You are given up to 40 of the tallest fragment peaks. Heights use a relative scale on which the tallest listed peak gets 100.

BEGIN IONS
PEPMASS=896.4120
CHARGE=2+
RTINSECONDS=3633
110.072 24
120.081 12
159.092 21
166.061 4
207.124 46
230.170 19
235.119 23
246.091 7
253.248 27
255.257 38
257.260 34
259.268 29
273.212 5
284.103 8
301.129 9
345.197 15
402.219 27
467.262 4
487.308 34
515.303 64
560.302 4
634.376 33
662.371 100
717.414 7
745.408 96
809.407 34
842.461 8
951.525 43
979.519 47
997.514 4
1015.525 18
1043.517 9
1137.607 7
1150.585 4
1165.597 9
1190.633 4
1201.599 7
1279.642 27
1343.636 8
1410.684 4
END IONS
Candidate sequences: {"[TMT6plex]-DGIFM[Oxidation]PHWNMNAN": "99%"}
Modifications: a TMT 6/10/11-plex tag on the N-terminus and oxidation on M5
Calculated monoisotopic mass: 1790.8072 Da
Intensity explained: 66%
Protein: Cupin type-1 domain-containing protein (KIW84_032049, A0A9D4XTC5)
Position in protein: 435-447
Taxon: Pisum sativum
Measured neutral mass: 1790.809 Da
Cleavage: one end was not made by the enzyme
Peaks accounted for: 662.37 b4; 745.41 b5-64; 515.30 b3; 979.52 b7-64; 487.31 a3; 809.41 b5; 634.38 a4; 402.22 b2; 1279.64 b9-64; 110.07 Imm-H; 159.09 Imm-W; 230.17 tag ion; 1015.53 a7; 345.20 b1; 120.08 Imm-F; 1043.52 b7; 1165.60 b8-64; 1343.64 b9; 842.46 b6-64; 1410.68 b10-64

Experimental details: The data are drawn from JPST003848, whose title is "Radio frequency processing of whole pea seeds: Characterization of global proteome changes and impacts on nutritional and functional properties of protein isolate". The sample is from Lathyrus oleraceus subsp. oleraceus. Conditions of this sample: material: seed protein isolate. The proteins underwent trypsin digestion. Spectra were acquired on Q Exactive.